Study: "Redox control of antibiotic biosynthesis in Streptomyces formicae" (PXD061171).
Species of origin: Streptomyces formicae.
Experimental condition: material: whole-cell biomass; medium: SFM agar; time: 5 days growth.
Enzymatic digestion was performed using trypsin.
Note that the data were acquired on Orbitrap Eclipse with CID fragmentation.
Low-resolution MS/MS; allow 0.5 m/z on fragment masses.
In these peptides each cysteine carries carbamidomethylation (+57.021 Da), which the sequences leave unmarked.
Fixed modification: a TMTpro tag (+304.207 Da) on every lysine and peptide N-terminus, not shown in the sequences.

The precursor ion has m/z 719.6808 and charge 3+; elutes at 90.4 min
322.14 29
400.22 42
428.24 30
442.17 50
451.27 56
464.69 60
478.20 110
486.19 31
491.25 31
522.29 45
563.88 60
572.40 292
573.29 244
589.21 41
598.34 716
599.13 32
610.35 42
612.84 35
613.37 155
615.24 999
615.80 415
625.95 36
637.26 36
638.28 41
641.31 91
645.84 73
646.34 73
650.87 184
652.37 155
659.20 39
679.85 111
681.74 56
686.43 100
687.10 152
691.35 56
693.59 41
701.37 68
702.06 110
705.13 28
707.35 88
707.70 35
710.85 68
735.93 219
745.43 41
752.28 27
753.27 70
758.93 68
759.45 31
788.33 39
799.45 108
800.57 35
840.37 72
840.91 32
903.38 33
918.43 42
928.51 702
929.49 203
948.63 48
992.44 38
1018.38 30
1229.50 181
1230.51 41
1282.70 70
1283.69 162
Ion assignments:
y2: 322.14
y4: 478.20
y5: 641.31
y6: 788.33
y7: 903.38
y8: 1018.38
y11: 1229.50
y11(2+): 615.24
y12(2+): 679.85
y13(2+): 753.27
b3: 652.37
b4: 799.45
b5: 928.51
b11(2+): 758.93
b12(2+): 840.37
b14(2+): 918.43
b4 isotope: 800.57
b5 isotope: 929.49
y11 isotope: 1230.51
Rank 1: SFLFEPGGDDFYGVM[+15.9949]R
Confidence: almost certain
Modified residues: oxidation on M15 | Monoisotopic mass: 2156.0209 Da | Matched intensity: 42% | Backbone bonds with an ion: 9 of 15 | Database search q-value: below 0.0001 | Source protein: Dolichol-phosphate mannosyltransferase in lipid-linked oligosaccharide synthesis cluster (KY5_0150c, A0A291Q0Y8) | Protein positions: 153-168